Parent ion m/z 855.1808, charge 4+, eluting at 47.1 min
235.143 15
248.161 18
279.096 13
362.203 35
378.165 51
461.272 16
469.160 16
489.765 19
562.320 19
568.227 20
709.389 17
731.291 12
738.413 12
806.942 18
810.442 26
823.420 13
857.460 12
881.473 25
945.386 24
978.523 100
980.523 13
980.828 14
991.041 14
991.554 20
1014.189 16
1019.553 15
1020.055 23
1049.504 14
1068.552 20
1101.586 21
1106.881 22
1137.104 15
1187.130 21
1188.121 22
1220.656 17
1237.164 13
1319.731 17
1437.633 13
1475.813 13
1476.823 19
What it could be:
#1 VDYVNC[+57.0215]GHVTAYGPGLTHGVVNKPATFTVNTK with an M+1 precursor	0.90
Mods: carbamidomethylation on C6
Intensity explained: 72%
Cleavages seen: 19 of 31
Protein: Filamin-A (FLNA, P21333)
Location: 1860-1891
Species: Homo sapiens
Precursor neutral mass: 3416.694 Da (M+1 peak)
Annotated peaks:
248.161 y2
279.096 int DY
362.203 y3
378.165 b3
461.272 y4
469.160 int NC[+57.0215]GH
489.765 y9(2+)
562.320 y5
709.389 y6
738.413 y14(2+)
806.942 y15(2+)
810.442 y7
857.460 y16(2+)
881.473 y8
945.386 b8
978.523 y9
980.828 y28(3+)
991.041 y19(2+)
1019.553 y20(2+)
1020.055 y20(2+) M+1
1049.504 b20(2+)
1187.130 y23(2+)
1220.656 y11
1319.731 y12
1475.813 y14
1476.823 y14 M+1

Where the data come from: The sample material stems from Homo sapiens. Experimental condition: clinical group: rheumatoid arthritis; material: CD4+ T cells; method: LC-MS/MS Q Exactive. These are HCD spectra.